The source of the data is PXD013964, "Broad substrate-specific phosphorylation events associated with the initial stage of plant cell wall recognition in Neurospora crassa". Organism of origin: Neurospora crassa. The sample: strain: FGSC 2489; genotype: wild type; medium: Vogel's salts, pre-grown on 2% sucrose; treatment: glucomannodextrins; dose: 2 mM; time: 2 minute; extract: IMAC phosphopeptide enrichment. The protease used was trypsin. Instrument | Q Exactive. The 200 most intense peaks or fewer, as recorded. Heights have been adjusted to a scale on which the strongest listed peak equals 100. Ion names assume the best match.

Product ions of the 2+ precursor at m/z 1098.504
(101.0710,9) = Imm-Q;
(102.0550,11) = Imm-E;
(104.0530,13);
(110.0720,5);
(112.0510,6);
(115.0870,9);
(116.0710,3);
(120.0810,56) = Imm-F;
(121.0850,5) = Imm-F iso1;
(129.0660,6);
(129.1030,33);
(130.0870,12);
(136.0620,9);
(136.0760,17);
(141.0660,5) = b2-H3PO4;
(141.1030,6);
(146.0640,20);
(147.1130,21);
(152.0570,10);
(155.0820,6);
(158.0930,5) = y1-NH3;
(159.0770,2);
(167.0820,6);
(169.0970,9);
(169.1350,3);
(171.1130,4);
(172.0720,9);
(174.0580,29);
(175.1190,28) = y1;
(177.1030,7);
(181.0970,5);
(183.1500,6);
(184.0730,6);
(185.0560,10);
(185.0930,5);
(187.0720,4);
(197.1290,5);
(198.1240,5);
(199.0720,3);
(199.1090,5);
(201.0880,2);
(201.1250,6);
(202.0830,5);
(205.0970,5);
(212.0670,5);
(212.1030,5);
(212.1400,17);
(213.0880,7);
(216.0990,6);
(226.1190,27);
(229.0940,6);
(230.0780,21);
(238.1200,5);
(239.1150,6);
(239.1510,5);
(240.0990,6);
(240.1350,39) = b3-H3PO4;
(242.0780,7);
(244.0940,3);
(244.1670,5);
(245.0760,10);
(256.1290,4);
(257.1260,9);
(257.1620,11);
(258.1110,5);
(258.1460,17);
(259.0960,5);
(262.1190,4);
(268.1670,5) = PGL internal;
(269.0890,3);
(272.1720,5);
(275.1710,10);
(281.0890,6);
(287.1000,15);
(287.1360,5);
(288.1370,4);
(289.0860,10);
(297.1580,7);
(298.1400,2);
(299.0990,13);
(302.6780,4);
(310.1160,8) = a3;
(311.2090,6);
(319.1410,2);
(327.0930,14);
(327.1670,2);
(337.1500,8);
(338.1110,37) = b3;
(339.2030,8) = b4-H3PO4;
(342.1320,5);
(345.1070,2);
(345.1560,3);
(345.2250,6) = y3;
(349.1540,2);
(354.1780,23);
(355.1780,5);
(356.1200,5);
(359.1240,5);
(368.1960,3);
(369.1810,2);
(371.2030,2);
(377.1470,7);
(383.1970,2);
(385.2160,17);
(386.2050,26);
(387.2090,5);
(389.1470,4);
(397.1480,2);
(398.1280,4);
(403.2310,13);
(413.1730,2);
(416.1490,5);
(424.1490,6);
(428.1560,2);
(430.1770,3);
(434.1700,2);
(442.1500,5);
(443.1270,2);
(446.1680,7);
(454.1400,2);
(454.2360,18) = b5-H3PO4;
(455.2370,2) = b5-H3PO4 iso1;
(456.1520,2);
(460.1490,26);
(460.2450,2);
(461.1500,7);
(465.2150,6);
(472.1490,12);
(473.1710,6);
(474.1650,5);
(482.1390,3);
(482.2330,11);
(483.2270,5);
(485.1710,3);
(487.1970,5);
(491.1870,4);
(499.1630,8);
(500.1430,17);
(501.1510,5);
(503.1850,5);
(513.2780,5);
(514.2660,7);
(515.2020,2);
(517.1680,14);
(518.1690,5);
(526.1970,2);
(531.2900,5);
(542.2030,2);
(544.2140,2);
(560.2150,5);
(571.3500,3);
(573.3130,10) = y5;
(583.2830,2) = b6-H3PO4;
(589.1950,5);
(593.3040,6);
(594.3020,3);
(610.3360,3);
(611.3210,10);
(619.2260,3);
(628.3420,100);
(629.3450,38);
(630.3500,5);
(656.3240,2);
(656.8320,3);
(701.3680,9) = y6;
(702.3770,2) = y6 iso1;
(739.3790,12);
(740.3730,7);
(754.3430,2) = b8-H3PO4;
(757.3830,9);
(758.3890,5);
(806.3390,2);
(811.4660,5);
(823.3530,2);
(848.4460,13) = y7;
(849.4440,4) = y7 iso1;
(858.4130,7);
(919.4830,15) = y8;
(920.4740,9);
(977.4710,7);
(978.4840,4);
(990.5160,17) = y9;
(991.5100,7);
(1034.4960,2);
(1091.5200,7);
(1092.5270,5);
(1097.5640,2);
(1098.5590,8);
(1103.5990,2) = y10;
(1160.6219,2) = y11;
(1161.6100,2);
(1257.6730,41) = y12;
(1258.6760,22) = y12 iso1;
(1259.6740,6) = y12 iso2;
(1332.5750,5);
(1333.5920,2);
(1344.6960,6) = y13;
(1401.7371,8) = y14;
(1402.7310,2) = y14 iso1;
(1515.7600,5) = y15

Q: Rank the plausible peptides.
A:
1. S[+79.9663]AVVDENGSPGLAAFQNNGLR 98%

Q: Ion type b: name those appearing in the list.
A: b3.